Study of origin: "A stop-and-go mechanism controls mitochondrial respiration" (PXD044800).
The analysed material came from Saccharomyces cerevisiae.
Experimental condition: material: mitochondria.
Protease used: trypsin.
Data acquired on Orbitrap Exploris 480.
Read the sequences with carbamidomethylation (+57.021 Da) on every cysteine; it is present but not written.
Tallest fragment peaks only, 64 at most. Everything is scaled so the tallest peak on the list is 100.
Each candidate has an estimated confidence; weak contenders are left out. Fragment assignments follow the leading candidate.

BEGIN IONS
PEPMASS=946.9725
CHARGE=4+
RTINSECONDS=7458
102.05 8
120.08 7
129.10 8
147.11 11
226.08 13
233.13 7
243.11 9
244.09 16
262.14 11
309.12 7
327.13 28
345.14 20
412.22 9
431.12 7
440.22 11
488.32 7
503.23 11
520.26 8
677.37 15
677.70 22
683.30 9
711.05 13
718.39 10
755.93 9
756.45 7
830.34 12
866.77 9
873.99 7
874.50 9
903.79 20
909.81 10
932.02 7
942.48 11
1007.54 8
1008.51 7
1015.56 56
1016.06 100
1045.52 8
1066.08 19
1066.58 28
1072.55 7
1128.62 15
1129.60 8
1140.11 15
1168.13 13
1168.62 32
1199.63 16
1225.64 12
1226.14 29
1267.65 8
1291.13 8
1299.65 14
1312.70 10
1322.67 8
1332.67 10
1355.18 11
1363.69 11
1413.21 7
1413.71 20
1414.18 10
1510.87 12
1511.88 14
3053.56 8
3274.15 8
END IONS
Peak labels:
m/z 102.05: a1
m/z 120.08: immonium F
m/z 129.10: y1-H2O
m/z 147.11: y1
m/z 226.08: b2-H2O
m/z 243.11: NQ internal
m/z 244.09: b2
m/z 262.14: y2
m/z 327.13: b3-H2O
m/z 345.14: b3
m/z 440.22: b4-H2O
m/z 488.32: y4
m/z 503.23: LNQM[Oxidation] internal
m/z 520.26: PADHV internal
m/z 677.37: y19+++
m/z 677.70: y19+++ isotope
m/z 683.30: b6-NH3
m/z 711.05: y20+++
m/z 755.93: y14++
m/z 830.34: b7-NH3
m/z 873.99: y16++
m/z 874.50: y16++ isotope
m/z 942.48: y26+++
m/z 1015.56: y19++
m/z 1016.06: y19++ isotope
m/z 1066.08: y20++
m/z 1066.58: y20++ isotope
m/z 1128.62: y10
m/z 1168.13: y22++
m/z 1168.62: y22++ isotope
m/z 1199.63: y11
m/z 1225.64: y23++
m/z 1226.14: y23++ isotope
m/z 1312.70: y12
m/z 1355.18: y25-NH3++
m/z 1363.69: y25++
m/z 1413.21: y26++
m/z 1413.71: y26++ isotope
m/z 1510.87: y14
m/z 1511.88: y14 isotope
Proposed sequence: ENTLNQM[Oxidation]LVEM[Oxidation]DGFTPADHVVVLAGTNRPDILDK
Reliability: fairly confident
Intensity explained: 76% | Source protein: Mitochondrial inner membrane m-AAA protease component YTA12 (YTA12, P40341) | Position in protein: 469-502 | Species: Saccharomyces cerevisiae | Order taken from the database: E1-N2, L4-L8, E10-M11, G13-F14, P16-D18, H19-V20, G25-D30